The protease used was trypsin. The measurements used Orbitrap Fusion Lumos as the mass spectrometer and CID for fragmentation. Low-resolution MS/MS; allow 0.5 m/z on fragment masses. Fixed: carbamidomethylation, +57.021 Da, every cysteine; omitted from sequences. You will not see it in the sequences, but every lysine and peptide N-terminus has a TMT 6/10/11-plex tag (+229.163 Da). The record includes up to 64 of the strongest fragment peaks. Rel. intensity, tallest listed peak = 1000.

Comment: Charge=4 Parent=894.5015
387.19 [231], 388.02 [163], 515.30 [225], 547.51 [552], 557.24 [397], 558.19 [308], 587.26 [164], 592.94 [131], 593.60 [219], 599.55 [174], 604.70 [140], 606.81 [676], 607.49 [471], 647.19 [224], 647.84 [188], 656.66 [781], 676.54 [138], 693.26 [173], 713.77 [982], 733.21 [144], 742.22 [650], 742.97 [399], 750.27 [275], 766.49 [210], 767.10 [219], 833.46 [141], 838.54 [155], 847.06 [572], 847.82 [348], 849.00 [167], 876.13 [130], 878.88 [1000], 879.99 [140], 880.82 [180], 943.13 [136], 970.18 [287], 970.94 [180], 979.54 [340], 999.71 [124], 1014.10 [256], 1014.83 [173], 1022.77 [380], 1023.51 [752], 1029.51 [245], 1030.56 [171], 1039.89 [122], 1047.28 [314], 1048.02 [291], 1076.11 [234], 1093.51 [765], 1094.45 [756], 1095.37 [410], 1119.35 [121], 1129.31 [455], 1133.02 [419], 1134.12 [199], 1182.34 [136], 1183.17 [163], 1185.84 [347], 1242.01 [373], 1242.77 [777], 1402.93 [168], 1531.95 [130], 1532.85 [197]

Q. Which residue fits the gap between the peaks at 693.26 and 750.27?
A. The residue mass of glycine (G) is 57.02, which matches the gap of 57.01.

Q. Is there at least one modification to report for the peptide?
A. Yes. Modification(s): oxidation on M21.

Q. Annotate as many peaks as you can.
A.
387.19 b3^2
547.51 y10^2
557.24 b6^2
587.26 b1
606.81 b7^2
656.66 b8^2
693.26 y6
713.77 b9^2
742.22 b10^2
750.27 y7
766.49 y14^2
847.06 b12^2
970.18 b14-18^2
979.54 b14^2
999.71 b5
1022.77 b15^2
1039.89 b25^3
1047.28 y19^2
1093.51 y10
1133.02 y21^2
1182.34 y22^2
1242.01 b19^2
1531.95 y14

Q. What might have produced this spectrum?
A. KADIINVVNGPITYSPDILPM(ox)VGPHQGVR, probability 99%

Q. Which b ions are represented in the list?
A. b1, b3, b5, b6, b7, b8, b9, b10, b12, b14, b15, b19 and b25.